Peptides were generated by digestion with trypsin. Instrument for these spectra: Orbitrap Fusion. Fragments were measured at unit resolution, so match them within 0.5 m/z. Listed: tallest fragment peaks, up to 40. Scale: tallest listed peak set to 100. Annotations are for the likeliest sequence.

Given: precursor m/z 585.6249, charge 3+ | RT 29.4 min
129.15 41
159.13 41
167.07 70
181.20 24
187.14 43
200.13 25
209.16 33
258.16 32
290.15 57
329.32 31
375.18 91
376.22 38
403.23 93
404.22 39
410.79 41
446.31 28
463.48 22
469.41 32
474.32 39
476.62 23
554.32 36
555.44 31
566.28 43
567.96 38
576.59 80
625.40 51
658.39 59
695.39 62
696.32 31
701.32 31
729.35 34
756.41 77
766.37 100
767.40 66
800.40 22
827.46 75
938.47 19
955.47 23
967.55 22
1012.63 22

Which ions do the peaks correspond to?
y4 = 554.32; y5 = 625.40; y6 = 756.41; y7 = 827.46; y8 = 955.47; b2++ = 129.15; b6 = 658.39; b7 = 729.35; b8 = 800.40; y8-NH3 = 938.47

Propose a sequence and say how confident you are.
{"KQDSQAAAQAMAEHIR": 0.99}

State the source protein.
GntR-family transcriptional regulator (MSMEI_2120, I7FAK8), residues 204 to 219.

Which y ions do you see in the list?
y4, y5, y6, y7 and y8.

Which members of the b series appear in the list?
b2, b6, b7 and b8.

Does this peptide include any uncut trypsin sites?
Uncut after K1; total 1.